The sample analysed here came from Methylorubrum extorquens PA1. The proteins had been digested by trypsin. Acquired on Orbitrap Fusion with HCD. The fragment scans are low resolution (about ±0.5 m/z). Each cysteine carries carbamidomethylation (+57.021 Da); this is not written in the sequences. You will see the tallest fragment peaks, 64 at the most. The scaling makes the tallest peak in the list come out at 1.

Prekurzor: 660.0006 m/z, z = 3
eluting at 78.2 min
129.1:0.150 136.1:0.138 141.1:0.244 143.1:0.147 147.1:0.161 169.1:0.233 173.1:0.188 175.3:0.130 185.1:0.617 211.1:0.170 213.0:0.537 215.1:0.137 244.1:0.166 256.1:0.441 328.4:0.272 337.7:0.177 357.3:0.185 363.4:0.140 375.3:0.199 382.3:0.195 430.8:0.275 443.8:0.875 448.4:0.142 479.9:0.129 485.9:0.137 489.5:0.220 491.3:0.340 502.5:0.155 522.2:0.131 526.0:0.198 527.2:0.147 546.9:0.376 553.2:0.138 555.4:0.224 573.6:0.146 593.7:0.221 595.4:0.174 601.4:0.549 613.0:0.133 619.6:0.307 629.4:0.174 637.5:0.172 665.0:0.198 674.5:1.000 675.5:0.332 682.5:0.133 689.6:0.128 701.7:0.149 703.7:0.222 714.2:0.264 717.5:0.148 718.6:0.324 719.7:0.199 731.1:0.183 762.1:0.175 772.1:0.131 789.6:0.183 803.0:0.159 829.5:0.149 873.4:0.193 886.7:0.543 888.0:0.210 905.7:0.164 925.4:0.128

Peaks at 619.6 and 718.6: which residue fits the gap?
The match is valine (V): gap 99.0, residue mass 99.1.

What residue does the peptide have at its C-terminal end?
K, lysine.

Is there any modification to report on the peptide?
No, there is none to report.

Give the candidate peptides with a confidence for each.
AALVTYVMAGDPDPETSLK
Conf.: 0.99

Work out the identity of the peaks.
136.1 = Imm-Y, 448.4 = y4, 489.5 = b10++, 546.9 = b11++, 619.6 = b6, 674.5 = y6, 675.5 = y6 isotope, 701.7 = b14++, 718.6 = b7, 719.7 = b7 isotope, 762.1 = y14++, 789.6 = y7, 886.7 = y8

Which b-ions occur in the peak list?
b6, b7, b10, b11 and b14.